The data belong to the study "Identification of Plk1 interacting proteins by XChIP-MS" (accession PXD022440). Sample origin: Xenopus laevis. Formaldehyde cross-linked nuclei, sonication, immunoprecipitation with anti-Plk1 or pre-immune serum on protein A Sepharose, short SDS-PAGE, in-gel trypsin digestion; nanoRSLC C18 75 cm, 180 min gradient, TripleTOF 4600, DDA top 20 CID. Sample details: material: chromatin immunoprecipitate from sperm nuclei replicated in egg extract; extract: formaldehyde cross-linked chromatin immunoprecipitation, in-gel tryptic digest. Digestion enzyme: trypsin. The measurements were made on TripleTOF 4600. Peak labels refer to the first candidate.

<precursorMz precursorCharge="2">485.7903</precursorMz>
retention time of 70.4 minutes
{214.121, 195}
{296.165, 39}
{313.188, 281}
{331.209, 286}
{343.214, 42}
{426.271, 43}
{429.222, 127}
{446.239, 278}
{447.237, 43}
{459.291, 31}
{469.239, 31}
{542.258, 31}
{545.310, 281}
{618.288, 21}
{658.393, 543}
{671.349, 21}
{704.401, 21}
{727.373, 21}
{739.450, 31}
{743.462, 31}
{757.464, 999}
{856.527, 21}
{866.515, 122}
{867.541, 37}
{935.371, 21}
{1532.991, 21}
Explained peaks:
- 331.209: y3
- 446.239: y4
- 545.310: y5
- 658.393: y6
- 757.464: y7
- 856.527: y8
- 214.121: b2
- 313.188: b3
- 426.271: b4
- 739.450: y7-H2O
- 296.165: b3-NH3
Interpretation: NVVIVDGVR (confidence 99%)
Monoisotopic mass: 969.5607 Da
Share of listed intensity explained: 83%
Cleavages seen: 6 of 8
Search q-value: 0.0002
Neutral mass: 969.566 Da